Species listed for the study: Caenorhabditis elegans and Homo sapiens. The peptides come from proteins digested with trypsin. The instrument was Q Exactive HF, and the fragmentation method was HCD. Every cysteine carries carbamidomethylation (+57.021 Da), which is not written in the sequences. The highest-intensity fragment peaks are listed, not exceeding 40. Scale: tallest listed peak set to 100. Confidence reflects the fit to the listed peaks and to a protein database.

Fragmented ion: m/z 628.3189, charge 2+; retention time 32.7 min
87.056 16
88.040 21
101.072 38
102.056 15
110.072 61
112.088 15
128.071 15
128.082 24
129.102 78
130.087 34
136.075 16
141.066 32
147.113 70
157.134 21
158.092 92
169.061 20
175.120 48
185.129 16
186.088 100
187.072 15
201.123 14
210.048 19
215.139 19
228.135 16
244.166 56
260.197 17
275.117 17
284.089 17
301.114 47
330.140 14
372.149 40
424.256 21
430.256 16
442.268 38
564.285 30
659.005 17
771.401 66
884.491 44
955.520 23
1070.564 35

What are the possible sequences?
NADAISNQPTPK 99%

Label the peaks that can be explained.
87.056	a1
88.040	Imm-D
101.072	Imm-Q
129.102	y1-H2O
130.087	y1-NH3
147.113	y1
157.134	internal AI-CO
158.092	a2
169.061	b2-NH3
185.129	internal AI
186.088	b2
187.072	internal AD
201.123	internal IS
244.166	y2
284.089	b3-NH3
301.114	b3
330.140	internal SNQ
372.149	b4
424.256	y4-H2O
442.268	y4
771.401	y7
884.491	y8
955.520	y9
1070.564	y10

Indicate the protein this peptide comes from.
Isoform d of A-to-I RNA editing regulator adr-1 (adr-1, Q9U3D6-2, Caenorhabditis elegans), residues 210 to 221.

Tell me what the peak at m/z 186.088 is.
mz=186.088; ion=b2; description=the first 2 residues (NA), charge 1+